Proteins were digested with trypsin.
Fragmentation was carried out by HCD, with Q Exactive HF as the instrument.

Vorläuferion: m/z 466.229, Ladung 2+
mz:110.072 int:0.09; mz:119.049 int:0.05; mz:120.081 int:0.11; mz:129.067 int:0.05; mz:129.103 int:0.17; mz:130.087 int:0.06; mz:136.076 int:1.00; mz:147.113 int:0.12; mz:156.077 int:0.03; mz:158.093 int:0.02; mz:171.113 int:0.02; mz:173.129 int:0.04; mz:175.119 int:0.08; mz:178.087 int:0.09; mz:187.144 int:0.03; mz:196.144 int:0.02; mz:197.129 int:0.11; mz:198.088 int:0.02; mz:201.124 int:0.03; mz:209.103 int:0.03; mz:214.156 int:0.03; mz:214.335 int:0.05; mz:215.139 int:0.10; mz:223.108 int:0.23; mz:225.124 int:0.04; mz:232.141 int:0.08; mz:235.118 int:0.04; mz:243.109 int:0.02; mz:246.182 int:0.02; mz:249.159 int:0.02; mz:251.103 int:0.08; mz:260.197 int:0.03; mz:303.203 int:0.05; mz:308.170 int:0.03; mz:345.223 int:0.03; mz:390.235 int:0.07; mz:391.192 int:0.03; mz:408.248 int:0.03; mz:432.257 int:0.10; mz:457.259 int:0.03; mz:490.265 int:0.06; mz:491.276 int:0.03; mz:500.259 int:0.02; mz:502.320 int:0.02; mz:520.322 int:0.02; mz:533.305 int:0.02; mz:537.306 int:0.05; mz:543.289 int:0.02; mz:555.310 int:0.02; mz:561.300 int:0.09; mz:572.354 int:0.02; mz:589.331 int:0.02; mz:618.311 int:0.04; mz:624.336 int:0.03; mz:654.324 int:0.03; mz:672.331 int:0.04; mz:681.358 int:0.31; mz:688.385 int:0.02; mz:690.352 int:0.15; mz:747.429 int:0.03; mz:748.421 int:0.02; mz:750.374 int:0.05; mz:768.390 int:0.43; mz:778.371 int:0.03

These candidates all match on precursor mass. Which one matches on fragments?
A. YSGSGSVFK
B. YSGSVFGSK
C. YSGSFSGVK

The answer is C, YSGSFSGVK. Per candidate, the matched b and y ions number 6 for A, 6 for B and 9 for C.

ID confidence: 99%
What each peak is: 120.08 imm(F), 129.10 y1-H2O, 130.09 y1-NH3, 136.08 imm(Y), 147.11 y1, 223.11 a2, 246.18 y2, 251.10 b2, 303.20 y3, 390.24 y4, 537.31 y5, 624.34 y6, 681.36 y7, 750.37 y8-H2O, 768.39 y8